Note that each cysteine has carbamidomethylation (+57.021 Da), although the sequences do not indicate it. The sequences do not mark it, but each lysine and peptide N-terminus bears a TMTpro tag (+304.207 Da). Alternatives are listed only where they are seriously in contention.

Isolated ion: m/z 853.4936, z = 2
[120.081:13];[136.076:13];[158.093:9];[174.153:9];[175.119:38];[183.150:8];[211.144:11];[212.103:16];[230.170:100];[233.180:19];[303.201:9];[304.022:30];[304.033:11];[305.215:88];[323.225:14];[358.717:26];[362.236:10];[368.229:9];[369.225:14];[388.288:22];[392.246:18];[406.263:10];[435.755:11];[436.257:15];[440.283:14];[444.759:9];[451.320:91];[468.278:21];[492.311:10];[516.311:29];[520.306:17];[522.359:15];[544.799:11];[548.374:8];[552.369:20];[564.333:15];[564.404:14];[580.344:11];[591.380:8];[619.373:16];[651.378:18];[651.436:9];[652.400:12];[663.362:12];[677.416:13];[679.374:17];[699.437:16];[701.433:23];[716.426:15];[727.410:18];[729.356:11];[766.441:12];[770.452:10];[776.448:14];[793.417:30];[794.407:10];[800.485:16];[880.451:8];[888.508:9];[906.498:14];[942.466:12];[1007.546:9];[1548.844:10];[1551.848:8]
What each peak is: [(451.320, "y1 +K"), (564.404, "y2 +I"), (651.436, "y3 +S"), (468.278, "b1 +Y"), (729.356, "b3 +TC"), (942.466, "b5 +VN"), (440.283, "a1"), (136.076, "immonium Y"), (305.215, "whole tag")]
Call: YTCVNLSIK 90%
Modifications: only the fixed ones; Calculated mass: 1704.9730 Da; Matched intensity: 24%
Probably mixed in: PNYNLTFTK (2+), giving b2 516.311, y2 552.369, b3 679.374, y3 699.437, b4 793.417, y4 800.485, b5 906.498, b6 1007.546

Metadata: The sample was prepared from Rattus norvegicus. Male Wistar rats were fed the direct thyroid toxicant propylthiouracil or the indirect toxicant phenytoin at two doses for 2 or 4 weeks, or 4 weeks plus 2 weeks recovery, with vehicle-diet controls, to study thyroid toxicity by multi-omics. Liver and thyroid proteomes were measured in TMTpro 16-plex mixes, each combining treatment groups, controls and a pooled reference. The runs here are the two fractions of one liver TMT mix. Conditions of this sample: strain: Wistar (RjHan:WI), male; material: liver; fraction: 1. Peptides were generated by digestion with trypsin. Precursors were fragmented using HCD; instrument: Q Exactive HF.